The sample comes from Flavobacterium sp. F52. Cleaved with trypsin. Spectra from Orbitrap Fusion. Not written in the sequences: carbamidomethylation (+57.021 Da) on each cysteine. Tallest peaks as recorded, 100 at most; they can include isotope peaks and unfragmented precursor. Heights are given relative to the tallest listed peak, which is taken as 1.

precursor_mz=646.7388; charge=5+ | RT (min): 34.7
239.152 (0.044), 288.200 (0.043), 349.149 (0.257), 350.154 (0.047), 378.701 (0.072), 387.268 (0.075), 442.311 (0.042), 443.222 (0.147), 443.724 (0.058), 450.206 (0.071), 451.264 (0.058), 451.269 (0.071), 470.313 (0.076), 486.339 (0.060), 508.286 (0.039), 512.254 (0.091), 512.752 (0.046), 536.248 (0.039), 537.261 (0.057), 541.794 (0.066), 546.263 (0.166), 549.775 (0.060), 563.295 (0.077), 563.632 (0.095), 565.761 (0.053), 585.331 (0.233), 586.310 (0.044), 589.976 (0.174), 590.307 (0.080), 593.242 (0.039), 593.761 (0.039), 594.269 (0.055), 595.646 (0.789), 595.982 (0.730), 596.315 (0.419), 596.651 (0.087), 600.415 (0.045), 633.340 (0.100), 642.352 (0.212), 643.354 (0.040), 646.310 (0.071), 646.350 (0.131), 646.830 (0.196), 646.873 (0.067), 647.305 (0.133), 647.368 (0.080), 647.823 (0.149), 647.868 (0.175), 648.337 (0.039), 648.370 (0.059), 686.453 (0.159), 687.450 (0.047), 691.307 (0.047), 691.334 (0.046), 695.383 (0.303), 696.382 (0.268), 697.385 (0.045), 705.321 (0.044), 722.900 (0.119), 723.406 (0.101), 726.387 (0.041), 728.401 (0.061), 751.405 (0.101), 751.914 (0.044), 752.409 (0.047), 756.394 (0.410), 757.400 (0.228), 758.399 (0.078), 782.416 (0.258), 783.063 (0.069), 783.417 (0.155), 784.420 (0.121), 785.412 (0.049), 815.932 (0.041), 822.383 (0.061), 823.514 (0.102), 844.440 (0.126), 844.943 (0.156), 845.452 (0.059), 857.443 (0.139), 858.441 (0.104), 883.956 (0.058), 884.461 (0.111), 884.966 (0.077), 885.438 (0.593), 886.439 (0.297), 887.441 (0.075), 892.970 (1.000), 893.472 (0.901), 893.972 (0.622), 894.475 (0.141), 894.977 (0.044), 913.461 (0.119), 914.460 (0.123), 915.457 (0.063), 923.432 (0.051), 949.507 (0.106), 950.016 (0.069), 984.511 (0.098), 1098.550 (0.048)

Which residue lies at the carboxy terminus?
The residue is arginine (R).

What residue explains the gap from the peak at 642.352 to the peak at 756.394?
Delta = 114.042; match: asparagine (N) (residue mass 114.043).

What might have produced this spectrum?
VRLTN(deam)GNEVNAYIPGEGHNLQEHSIVLVR
Conf.: firm, 98%

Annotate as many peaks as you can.
mz,ion
239.152,b2-NH3
349.149,internal-NAY
350.154,internal-NAY isotope
378.701,b7++
387.268,y3
442.311,a4
443.222,b8++
443.724,b8++ isotope
470.313,b4
486.339,y4
549.775,b10++
563.295,y15+++
563.632,y15+++ isotope
585.331,b5
595.646,y16+++
595.982,y16+++ isotope
596.315,y16+++ 2nd isotope
596.651,y16+++ 3rd isotope
633.340,y17+++
642.352,b6
643.354,b6 isotope
686.453,y6
722.900,y12++
723.406,y12++ isotope
728.401,a7
751.405,y13++
756.394,b7
757.400,b7 isotope
758.399,b7 2nd isotope
782.416,y21+++
815.932,y14++
823.514,y7
844.440,y15++
844.943,y15++ isotope
845.452,y15++ 2nd isotope
857.443,a8
858.441,a8 isotope
883.956,y16-H2O++
884.461,y16-NH3++
884.966,y16-NH3++ isotope
885.438,b8
886.439,b8 isotope
887.441,b8 2nd isotope
892.970,y16++
893.472,y16++ isotope
893.972,y16++ 2nd isotope
894.475,y16++ 3rd isotope
949.507,y17++
950.016,y17++ isotope
984.511,b9
1098.550,b10

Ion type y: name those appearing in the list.
y3, y4, y6, y7, y12, y13, y14, y15, y16, y17 and y21.

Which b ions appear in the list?
b4, b5, b6, b7, b8, b9 and b10.

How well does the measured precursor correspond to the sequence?
theoretical_mz=646.7401; error=-2.0 ppm.